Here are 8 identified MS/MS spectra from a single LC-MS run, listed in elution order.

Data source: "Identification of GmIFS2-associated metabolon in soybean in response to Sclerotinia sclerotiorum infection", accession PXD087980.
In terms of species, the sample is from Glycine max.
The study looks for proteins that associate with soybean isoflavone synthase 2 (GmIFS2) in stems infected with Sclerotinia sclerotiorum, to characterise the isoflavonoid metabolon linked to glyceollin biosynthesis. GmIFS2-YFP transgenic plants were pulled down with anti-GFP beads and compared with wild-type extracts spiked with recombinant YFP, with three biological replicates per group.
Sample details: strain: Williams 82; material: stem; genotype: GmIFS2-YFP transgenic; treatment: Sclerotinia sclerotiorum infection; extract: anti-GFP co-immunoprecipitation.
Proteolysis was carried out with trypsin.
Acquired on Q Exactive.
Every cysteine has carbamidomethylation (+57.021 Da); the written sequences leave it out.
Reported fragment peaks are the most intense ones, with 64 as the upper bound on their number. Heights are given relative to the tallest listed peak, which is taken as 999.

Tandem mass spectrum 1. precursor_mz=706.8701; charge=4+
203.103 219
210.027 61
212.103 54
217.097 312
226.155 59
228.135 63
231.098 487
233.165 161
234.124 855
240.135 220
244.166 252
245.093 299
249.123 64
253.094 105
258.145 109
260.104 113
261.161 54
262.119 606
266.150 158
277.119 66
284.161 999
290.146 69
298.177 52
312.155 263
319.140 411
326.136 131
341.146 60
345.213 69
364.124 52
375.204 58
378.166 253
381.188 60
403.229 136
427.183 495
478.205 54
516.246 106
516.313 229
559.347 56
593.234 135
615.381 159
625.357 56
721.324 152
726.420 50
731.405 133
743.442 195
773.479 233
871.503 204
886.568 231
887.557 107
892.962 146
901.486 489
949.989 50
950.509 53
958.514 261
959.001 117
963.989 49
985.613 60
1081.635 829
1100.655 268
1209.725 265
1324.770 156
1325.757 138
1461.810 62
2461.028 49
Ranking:
  NFGVTEFINPNEHDKPIQQVIIDR via the M+1 peak 98%
Monoisotopic mass: 2822.4351 Da; Matched intensity: 64%; Backbone bonds with an ion: 14 of 23
Annotated peaks:
203.103 219 int(TE-CO)
210.027 61 unknown
212.103 54 int(NP)
217.097 312 unknown
226.155 59 int(KP)
228.135 63 int(IN)
231.098 487 int(TE)
233.165 161 int(FI-CO)
234.124 855 a2+
240.135 220 int(GVT-H2O)
244.166 252 unknown
245.093 299 b2-NH3+
249.123 64 int(EF-CO)
253.094 105 int(HD)
258.145 109 int(GVT)
260.104 113 unknown
261.161 54 int(FI)
262.119 606 b2+
266.150 158 unknown
277.119 66 int(EF)
284.161 999 unknown
290.146 69 y2+
298.177 52 unknown
312.155 263 unknown
319.140 411 b3+
326.136 131 unknown
341.146 60 int(PNE)
345.213 69 unknown
364.124 52 unknown
375.204 58 int(FIN)
378.166 253 int(TEF)
381.188 60 int(HDK)
403.229 136 y3+
427.183 495 unknown
478.205 54 int(PNEH)
516.246 106 unknown
516.313 229 y4+
559.347 56 unknown
593.234 135 int(PNEHD)
615.381 159 y5+
625.357 56 unknown
721.324 152 int(PNEHDK)
726.420 50 y6-NH3+
731.405 133 y12++
743.442 195 y6+
773.479 233 unknown
871.503 204 y7+
886.568 231 unknown
887.557 107 unknown
892.962 146 y15-NH3++
901.486 489 y15++
949.989 50 y16-NH3++
950.509 53 unknown
958.514 261 y16++
959.001 117 unknown
963.989 49 unknown
985.613 60 unknown
1081.635 829 y9+
1100.655 268 unknown
1209.725 265 y10+
1324.770 156 y11+
1325.757 138 unknown
1461.810 62 y12+
2461.028 49 unknown

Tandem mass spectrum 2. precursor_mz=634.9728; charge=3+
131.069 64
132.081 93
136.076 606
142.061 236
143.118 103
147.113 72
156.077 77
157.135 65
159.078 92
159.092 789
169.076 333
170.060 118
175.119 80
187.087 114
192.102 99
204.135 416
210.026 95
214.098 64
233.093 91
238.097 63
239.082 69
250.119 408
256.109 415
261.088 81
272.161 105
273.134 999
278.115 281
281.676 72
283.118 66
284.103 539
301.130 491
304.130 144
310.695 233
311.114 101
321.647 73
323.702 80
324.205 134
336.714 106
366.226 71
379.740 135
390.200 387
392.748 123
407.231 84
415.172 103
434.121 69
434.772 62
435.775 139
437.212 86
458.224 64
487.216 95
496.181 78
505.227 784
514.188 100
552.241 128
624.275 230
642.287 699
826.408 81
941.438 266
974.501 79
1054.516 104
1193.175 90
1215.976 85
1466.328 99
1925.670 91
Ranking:
  NWNYTGLIDAIHN(deam)GEGK 99%
Monoisotopic mass: 1901.8908 Da; Matched intensity: 63%; Backbone bonds with an ion: 10 of 16
Annotated peaks:
131.069 64 unknown
132.081 93 unknown
136.076 606 imm Y
142.061 236 unknown
143.118 103 unknown
147.113 72 y1+
156.077 77 unknown
157.135 65 unknown
159.078 92 int(TG)
159.092 789 imm W
169.076 333 unknown
170.060 118 unknown
175.119 80 unknown
187.087 114 unknown
192.102 99 unknown
204.135 416 y2+
210.026 95 unknown
214.098 64 unknown
233.093 91 unknown
238.097 63 unknown
239.082 69 unknown
250.119 408 int(NY-CO)
256.109 415 unknown
261.088 81 unknown
272.161 105 int(TGL)
273.134 999 a2+
278.115 281 int(NY)
281.676 72 unknown
283.118 66 b2-H2O+
284.103 539 b2-NH3+
301.130 491 b2+
304.130 144 unknown
310.695 233 unknown
311.114 101 unknown
321.647 73 y6++
323.702 80 unknown
324.205 134 unknown
336.714 106 unknown
366.226 71 unknown
379.740 135 unknown
390.200 387 y4+
392.748 123 unknown
407.231 84 unknown
415.172 103 b3+
434.121 69 unknown
434.772 62 unknown
435.775 139 unknown
437.212 86 int(DAIH)
458.224 64 unknown
487.216 95 y5-H2O+
496.181 78 unknown
505.227 784 y5+
514.188 100 unknown
552.241 128 unknown
624.275 230 y6-H2O+
642.287 699 y6+
826.408 81 y8+
941.438 266 y9+
974.501 79 unknown
1054.516 104 y10+
1193.175 90 unknown
1215.976 85 unknown
1466.328 99 unknown
1925.670 91 unknown

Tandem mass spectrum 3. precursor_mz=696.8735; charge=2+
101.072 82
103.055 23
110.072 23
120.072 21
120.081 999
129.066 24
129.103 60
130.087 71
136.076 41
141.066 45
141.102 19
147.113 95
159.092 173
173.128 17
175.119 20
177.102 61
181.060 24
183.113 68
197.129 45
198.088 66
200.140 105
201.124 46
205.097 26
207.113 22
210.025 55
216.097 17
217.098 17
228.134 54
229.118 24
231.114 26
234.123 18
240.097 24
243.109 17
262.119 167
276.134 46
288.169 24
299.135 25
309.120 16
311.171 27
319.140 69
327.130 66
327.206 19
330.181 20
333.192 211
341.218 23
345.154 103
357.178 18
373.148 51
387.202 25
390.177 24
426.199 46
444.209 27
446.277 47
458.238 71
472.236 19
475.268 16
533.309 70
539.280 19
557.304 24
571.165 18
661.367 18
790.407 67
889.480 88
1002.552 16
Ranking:
  AGFNIVEQSLWK via the M+1 peak 99%
Monoisotopic mass: 1390.7245 Da; Matched intensity: 75%; Backbone bonds with an ion: 10 of 11; Taxon: Glycine max
Annotated peaks:
101.072 82 a2+
103.055 23 unknown
110.072 23 unknown
120.072 21 unknown
120.081 999 imm F
129.066 24 b2+
129.103 60 y1-H2O+
130.087 71 y1-NH3+
136.076 41 unknown
141.066 45 unknown
141.102 19 unknown
147.113 95 y1+
159.092 173 imm W
173.128 17 int(SL-CO)
175.119 20 unknown
177.102 61 int(GF-CO)
181.060 24 unknown
183.113 68 int(SL-H2O)
197.129 45 unknown
198.088 66 int(QS-H2O)
200.140 105 int(NI-CO)
201.124 46 int(SL)
205.097 26 int(GF)
207.113 22 unknown
210.025 55 unknown
216.097 17 int(QS)
217.098 17 unknown
228.134 54 int(NI)
229.118 24 int(VE)
231.114 26 unknown
234.123 18 int(FN-CO)
240.097 24 unknown
243.109 17 unknown
262.119 167 int(FN)
276.134 46 b3+
288.169 24 unknown
299.135 25 unknown
309.120 16 unknown
311.171 27 unknown
319.140 69 int(GFN)
327.130 66 unknown
327.206 19 unknown
330.181 20 unknown
333.192 211 y2+
341.218 23 unknown
345.154 103 unknown
357.178 18 int(VEQ)
373.148 51 b4-NH3+
387.202 25 int(SLW)
390.177 24 b4+
426.199 46 unknown
444.209 27 int(VEQS)
446.277 47 y3+
458.238 71 unknown
472.236 19 unknown
475.268 16 unknown
533.309 70 y4+
539.280 19 unknown
557.304 24 unknown
571.165 18 unknown
661.367 18 y5+
790.407 67 y6+
889.480 88 y7+
1002.552 16 unknown

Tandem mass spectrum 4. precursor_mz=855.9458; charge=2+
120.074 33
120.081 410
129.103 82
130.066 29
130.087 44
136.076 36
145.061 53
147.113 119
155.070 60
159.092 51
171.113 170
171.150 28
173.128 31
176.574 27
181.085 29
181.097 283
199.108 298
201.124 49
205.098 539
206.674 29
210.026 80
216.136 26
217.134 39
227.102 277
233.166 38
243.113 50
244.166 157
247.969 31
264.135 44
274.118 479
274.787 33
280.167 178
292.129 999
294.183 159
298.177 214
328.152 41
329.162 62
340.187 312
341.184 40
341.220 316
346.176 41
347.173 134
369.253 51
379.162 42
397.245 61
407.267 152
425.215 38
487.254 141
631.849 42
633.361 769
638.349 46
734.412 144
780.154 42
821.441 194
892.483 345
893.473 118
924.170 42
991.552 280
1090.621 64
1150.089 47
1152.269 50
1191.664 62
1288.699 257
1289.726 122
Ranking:
  FGSMPTVVASTPELFK 99%
Monoisotopic mass: 1709.8698 Da; Matched intensity: 78%; Backbone bonds with an ion: 13 of 15
Annotated peaks:
120.074 33 unknown
120.081 410 imm F
129.103 82 y1-H2O+
130.066 29 unknown
130.087 44 y1-NH3+
136.076 36 unknown
145.061 53 int(GS)
147.113 119 y1+
155.070 60 unknown
159.092 51 unknown
171.113 170 int(VA)
171.150 28 unknown
173.128 31 int(TV-CO)
176.574 27 unknown
181.085 29 unknown
181.097 283 int(PT-H2O)
199.108 298 int(PT)
201.124 49 int(TV)
205.098 539 b2+
206.674 29 unknown
210.026 80 unknown
216.136 26 unknown
217.134 39 unknown
227.102 277 int(PE)
233.166 38 unknown
243.113 50 unknown
244.166 157 unknown
247.969 31 unknown
264.135 44 a3+
274.118 479 b3-H2O+
274.787 33 unknown
280.167 178 int(PTV-H2O)
292.129 999 b3+
294.183 159 y2+
298.177 214 int(PTV)
328.152 41 int(TPE)
329.162 62 unknown
340.187 312 int(PEL)
341.184 40 unknown
341.220 316 unknown
346.176 41 unknown
347.173 134 unknown
369.253 51 unknown
379.162 42 unknown
397.245 61 int(PTVV)
407.267 152 y3+
425.215 38 unknown
487.254 141 int(PELF)
631.849 42 unknown
633.361 769 y5+
638.349 46 unknown
734.412 144 y6+
780.154 42 unknown
821.441 194 y7+
892.483 345 y8+
893.473 118 unknown
924.170 42 unknown
991.552 280 y9+
1090.621 64 y10+
1150.089 47 unknown
1152.269 50 unknown
1191.664 62 y11+
1288.699 257 y12+
1289.726 122 unknown

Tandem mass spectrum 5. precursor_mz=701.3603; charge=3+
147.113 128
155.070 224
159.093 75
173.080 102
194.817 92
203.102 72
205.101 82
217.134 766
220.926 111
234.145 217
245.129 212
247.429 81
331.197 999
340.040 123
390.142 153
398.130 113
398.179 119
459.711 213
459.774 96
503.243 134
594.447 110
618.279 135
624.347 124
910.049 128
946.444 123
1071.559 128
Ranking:
  PFFEPYHLIIVQDGDPSK 90%
Monoisotopic mass: 2101.0520 Da; Matched intensity: 65%; Backbone bonds with an ion: 8 of 17
Annotated peaks:
147.113 128 y1+
155.070 224 unknown
159.093 75 unknown
173.080 102 unknown
194.817 92 unknown
203.102 72 unknown
205.101 82 unknown
217.134 766 a2+
220.926 111 unknown
234.145 217 y2+
245.129 212 b2+
247.429 81 unknown
331.197 999 y3+
340.040 123 unknown
390.142 153 unknown
398.130 113 unknown
398.179 119 int(PYH)
459.711 213 b7++
459.774 96 unknown
503.243 134 y5+
594.447 110 unknown
618.279 135 y6+
624.347 124 int(PYHLI)
910.049 128 unknown
946.444 123 unknown
1071.559 128 y10+

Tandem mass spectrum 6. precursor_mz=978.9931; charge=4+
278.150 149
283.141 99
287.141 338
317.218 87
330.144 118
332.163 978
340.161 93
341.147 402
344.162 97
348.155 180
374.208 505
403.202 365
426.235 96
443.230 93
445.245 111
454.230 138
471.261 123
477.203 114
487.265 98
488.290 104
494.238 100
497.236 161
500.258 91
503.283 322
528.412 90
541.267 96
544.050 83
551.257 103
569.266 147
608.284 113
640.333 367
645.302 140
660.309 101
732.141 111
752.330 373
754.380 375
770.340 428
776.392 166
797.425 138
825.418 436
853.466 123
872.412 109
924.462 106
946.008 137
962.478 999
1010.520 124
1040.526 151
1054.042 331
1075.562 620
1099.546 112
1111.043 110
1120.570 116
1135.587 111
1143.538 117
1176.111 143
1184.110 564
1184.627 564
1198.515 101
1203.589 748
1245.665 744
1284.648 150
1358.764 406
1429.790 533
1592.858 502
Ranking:
  SLMAPYLPQGGTGAGGSPYSEGGALYALGLIHANHGEGIK via the M+1 peak 99%
Monoisotopic mass: 3910.9312 Da; Matched intensity: 63%; Backbone bonds with an ion: 22 of 39
Annotated peaks:
278.150 149 unknown
283.141 99 int(PQG)
287.141 338 unknown
317.218 87 y3+
330.144 118 int(SPY-H2O)
332.163 978 b3+
340.161 93 int(PQGG)
341.147 402 unknown
344.162 97 unknown
348.155 180 int(SPY)
374.208 505 int(PYL)
403.202 365 b4+
426.235 96 unknown
443.230 93 unknown
445.245 111 int(APYL)
454.230 138 unknown
471.261 123 int(PYLP)
477.203 114 unknown
487.265 98 unknown
488.290 104 unknown
494.238 100 unknown
497.236 161 unknown
500.258 91 b5+
503.283 322 y5+
528.412 90 unknown
541.267 96 unknown
544.050 83 unknown
551.257 103 unknown
569.266 147 unknown
608.284 113 unknown
640.333 367 y6+
645.302 140 b6-H2O+
660.309 101 unknown
732.141 111 unknown
752.330 373 unknown
754.380 375 y7+
770.340 428 unknown
776.392 166 b7+
797.425 138 unknown
825.418 436 y8+
853.466 123 y16++
872.412 109 unknown
924.462 106 unknown
946.008 137 y19++
962.478 999 y9+
1010.520 124 y20++
1040.526 151 b10-H2O+
1054.042 331 y21++
1075.562 620 y10+
1099.546 112 unknown
1111.043 110 unknown
1120.570 116 unknown
1135.587 111 y22++
1143.538 117 unknown
1176.111 143 unknown
1184.110 564 y23++
1184.627 564 unknown
1198.515 101 unknown
1203.589 748 unknown
1245.665 744 y12+
1284.648 150 y26++
1358.764 406 y13+
1429.790 533 y14+
1592.858 502 y15+

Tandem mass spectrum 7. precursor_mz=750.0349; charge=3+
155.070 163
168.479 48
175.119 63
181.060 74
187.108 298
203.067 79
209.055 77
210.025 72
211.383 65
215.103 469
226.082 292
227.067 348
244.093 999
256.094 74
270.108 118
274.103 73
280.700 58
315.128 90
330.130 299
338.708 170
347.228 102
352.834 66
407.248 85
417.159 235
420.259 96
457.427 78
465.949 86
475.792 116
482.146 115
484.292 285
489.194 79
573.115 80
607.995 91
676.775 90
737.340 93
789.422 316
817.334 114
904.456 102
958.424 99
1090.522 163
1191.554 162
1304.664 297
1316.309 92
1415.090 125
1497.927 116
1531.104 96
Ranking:
  DQASDVDVLLTDADGTFHSIK via the M+1 peak 90%
Monoisotopic mass: 2246.0703 Da; Matched intensity: 64%; Backbone bonds with an ion: 9 of 20; Taxon: Glycine max
Annotated peaks:
155.070 163 unknown
168.479 48 unknown
175.119 63 unknown
181.060 74 unknown
187.108 298 int(DV-CO)
203.067 79 int(SD)
209.055 77 unknown
210.025 72 unknown
211.383 65 unknown
215.103 469 int(DV)
226.082 292 b2-H2O+
227.067 348 b2-NH3+
244.093 999 b2+
256.094 74 int(ASD-H2O)
270.108 118 unknown
274.103 73 int(ASD)
280.700 58 unknown
315.128 90 b3+
330.130 299 int(DVD)
338.708 170 unknown
347.228 102 y3+
352.834 66 unknown
407.248 85 unknown
417.159 235 int(SDVD)
420.259 96 unknown
457.427 78 unknown
465.949 86 unknown
475.792 116 unknown
482.146 115 unknown
484.292 285 y4+
489.194 79 unknown
573.115 80 unknown
607.995 91 unknown
676.775 90 unknown
737.340 93 unknown
789.422 316 y7+
817.334 114 unknown
904.456 102 y8+
958.424 99 unknown
1090.522 163 y10+
1191.554 162 y11+
1304.664 297 y12+
1316.309 92 unknown
1415.090 125 unknown
1497.927 116 unknown
1531.104 96 unknown

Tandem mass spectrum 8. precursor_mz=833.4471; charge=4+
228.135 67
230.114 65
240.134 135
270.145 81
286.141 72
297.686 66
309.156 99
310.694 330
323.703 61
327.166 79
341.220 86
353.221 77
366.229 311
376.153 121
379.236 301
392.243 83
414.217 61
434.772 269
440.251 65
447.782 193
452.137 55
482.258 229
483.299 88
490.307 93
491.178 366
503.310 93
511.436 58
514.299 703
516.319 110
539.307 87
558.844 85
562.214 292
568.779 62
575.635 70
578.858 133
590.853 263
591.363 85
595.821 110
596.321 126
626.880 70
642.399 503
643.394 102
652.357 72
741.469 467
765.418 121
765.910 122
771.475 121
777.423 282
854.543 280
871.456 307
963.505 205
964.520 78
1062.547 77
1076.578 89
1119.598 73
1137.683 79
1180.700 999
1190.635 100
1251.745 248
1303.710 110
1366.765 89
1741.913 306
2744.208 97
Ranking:
  EGVPTAISHGLWLNIPDYDAPTQLVKPLER via the M+1 peak 90%
Monoisotopic mass: 3328.7456 Da; Matched intensity: 54%; Backbone bonds with an ion: 11 of 29
Annotated peaks:
228.135 67 int(LN)
230.114 65 int(TQ)
240.134 135 unknown
270.145 81 int(PTA)
286.141 72 b3+
297.686 66 unknown
309.156 99 int(PTQ-H2O)
310.694 330 unknown
323.703 61 unknown
327.166 79 int(PTQ)
341.220 86 int(LNI)
353.221 77 unknown
366.229 311 unknown
376.153 121 int(PDY)
379.236 301 unknown
392.243 83 unknown
414.217 61 unknown
434.772 269 unknown
440.251 65 int(PTQL)
447.782 193 unknown
452.137 55 unknown
482.258 229 unknown
483.299 88 y8-NH3++
490.307 93 unknown
491.178 366 int(PDYD)
503.310 93 unknown
511.436 58 unknown
514.299 703 y4+
516.319 110 unknown
539.307 87 unknown
558.844 85 unknown
562.214 292 int(PDYDA)
568.779 62 unknown
575.635 70 unknown
578.858 133 unknown
590.853 263 y10++
591.363 85 unknown
595.821 110 unknown
596.321 126 unknown
626.880 70 unknown
642.399 503 y5+
643.394 102 unknown
652.357 72 unknown
741.469 467 y6+
765.418 121 y13++
765.910 122 unknown
771.475 121 unknown
777.423 282 unknown
854.543 280 y7+
871.456 307 y15++
963.505 205 unknown
964.520 78 unknown
1062.547 77 b11+
1076.578 89 unknown
1119.598 73 unknown
1137.683 79 unknown
1180.700 999 y10+
1190.635 100 unknown
1251.745 248 y11+
1303.710 110 unknown
1366.765 89 y12+
1741.913 306 y15+
2744.208 97 unknown